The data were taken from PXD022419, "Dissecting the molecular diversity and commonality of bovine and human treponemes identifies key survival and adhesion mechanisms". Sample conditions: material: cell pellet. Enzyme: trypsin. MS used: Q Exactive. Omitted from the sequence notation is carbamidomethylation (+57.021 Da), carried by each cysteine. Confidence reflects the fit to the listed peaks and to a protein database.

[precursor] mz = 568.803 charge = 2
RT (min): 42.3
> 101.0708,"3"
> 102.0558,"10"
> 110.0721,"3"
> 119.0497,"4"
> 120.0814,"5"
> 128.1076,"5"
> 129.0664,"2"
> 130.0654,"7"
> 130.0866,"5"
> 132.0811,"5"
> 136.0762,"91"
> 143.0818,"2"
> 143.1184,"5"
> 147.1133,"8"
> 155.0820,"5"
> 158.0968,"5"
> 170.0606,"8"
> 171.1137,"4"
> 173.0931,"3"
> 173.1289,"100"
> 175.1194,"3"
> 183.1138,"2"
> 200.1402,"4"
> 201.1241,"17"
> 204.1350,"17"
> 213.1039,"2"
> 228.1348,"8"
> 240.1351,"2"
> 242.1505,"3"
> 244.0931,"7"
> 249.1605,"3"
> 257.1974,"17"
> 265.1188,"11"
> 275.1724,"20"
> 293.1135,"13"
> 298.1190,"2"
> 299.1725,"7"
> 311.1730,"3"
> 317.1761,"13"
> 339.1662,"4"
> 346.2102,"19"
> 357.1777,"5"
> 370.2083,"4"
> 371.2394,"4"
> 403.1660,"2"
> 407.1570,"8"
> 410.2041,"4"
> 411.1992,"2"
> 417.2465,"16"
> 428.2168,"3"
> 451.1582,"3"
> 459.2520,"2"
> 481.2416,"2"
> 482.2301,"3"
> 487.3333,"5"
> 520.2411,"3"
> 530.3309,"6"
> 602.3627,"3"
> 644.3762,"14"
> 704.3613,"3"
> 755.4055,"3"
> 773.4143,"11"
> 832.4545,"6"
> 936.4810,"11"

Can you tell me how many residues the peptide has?
It has 11 residues.

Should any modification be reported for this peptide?
No modification to report.

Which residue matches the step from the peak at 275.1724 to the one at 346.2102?
Delta = 71.0378; match: alanine (A) (residue mass 71.0371).

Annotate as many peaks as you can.
y1 +K = 147.1133, y2 +G = 204.1350, y3 +A = 275.1724, y4 +A = 346.2102, y5 +A = 417.2465, y6 +L = 530.3309, y7 +N = 644.3762, y8 +E = 773.4143, y9 +Y = 936.4810, b2 +SL = 201.1241, y1-NH3 = 130.0866, y8-H2O = 755.4055, b2-H2O = 183.1138, a2 = 173.1289, internal AG-CO = 101.0708, internal AG = 129.0664, internal AA = 143.0818, internal NL-CO = 200.1402, internal NL = 228.1348, internal EN = 244.0931, internal YE-CO = 265.1188, internal YE = 293.1135, internal NLA = 299.1725, internal ENL-H2O = 339.1662, internal ENL = 357.1777, internal NLAA = 370.2083, internal YEN = 407.1570, internal ENLA = 428.2168, internal LYEN = 520.2411, imm. E = 102.0558, imm. Y = 136.0762

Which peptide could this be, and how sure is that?
SLYENLAAAGK, 99%

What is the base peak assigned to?
That peak, m/z 173.1289, is a2: the first 2 residues (SL), charge 1+, minus CO.